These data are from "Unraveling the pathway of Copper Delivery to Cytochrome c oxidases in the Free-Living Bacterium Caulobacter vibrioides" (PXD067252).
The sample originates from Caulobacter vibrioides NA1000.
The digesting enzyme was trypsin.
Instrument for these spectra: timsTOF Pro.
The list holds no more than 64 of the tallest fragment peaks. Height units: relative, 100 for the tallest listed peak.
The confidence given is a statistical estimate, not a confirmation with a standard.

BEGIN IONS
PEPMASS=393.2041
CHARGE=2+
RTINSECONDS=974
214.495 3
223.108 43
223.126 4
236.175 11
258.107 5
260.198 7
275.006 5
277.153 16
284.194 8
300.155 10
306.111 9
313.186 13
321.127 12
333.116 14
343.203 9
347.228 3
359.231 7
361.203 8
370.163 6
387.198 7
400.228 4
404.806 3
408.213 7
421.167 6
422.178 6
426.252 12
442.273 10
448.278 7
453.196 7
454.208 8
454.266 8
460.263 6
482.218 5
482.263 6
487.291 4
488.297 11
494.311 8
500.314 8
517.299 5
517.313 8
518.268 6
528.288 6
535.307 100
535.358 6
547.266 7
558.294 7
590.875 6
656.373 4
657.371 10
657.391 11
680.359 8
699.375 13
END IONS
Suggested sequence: SYSTSIK
Probability: 0.95
Mods: none; Mass error: -3.9 ppm; Matched intensity: 34%; Bonds covered: 4 of 6; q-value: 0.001; Protein: Phosphomannomutase/phosphoglucomutase (CCNA_02347, A0A0H3CAF5); Protein positions: 72-78; Species: Caulobacter vibrioides; Observed mass: 784.394 Da; Residues the ladder does not order: S1-Y2, I6-K7
Annotation: y2 (260.198) | y3 (347.228) | y4 (448.278) | y5 (535.307) | y5-H2O (517.299) | y6-H2O (680.359) | b4-H2O (421.167) | a2 (223.108)